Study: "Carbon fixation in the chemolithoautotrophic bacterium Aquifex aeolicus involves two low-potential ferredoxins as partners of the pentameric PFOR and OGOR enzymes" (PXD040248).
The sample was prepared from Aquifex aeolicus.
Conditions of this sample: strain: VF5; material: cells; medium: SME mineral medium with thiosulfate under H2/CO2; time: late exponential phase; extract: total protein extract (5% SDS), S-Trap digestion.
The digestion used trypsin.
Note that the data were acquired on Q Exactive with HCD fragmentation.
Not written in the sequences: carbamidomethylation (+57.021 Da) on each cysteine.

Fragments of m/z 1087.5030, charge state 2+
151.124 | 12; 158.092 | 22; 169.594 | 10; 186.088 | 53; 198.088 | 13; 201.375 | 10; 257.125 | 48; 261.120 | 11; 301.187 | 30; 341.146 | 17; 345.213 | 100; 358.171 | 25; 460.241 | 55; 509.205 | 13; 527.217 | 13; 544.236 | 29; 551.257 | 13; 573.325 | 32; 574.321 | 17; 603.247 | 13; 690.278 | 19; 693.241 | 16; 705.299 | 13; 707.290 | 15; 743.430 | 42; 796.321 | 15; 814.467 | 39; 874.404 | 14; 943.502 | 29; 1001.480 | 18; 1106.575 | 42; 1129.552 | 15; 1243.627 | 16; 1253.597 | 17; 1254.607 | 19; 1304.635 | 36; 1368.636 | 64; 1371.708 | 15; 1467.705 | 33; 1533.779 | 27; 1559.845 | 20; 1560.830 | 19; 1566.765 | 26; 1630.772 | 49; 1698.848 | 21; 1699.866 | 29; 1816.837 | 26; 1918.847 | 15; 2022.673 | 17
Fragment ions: a(2) at 158.09; b(2) at 186.09; b(3) at 257.13; b(4)-NH3 at 341.15; y(3) at 345.21; b(4) at 358.17; y(4) at 460.24; b(6) at 544.24; y(5) at 573.33; b(7)-NH3 at 690.28; y(7) at 743.43; y(8) at 814.47; y(9) at 943.50; y(10) at 1106.58; y(11) at 1253.60; y(11)+i at 1254.61; y(12)-CH4SO at 1304.64; y(12) at 1368.64; y(13) at 1467.71; y(14)-CH4SO at 1566.77; y(14) at 1630.77; y(16) at 1816.84
Sequences that fit:
  NAATGEYVDM[Oxidation]YEAGIIDPTK (99%)
PTMs: oxidation on M10
Monoisotopic mass: 2172.9885 Da
Precursor mass error: +1.3 ppm
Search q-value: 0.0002
Protein: Chaperonin GroEL (groEL, O67943)
Measured neutral mass: 2172.991 Da
Termini: one end was not made by the enzyme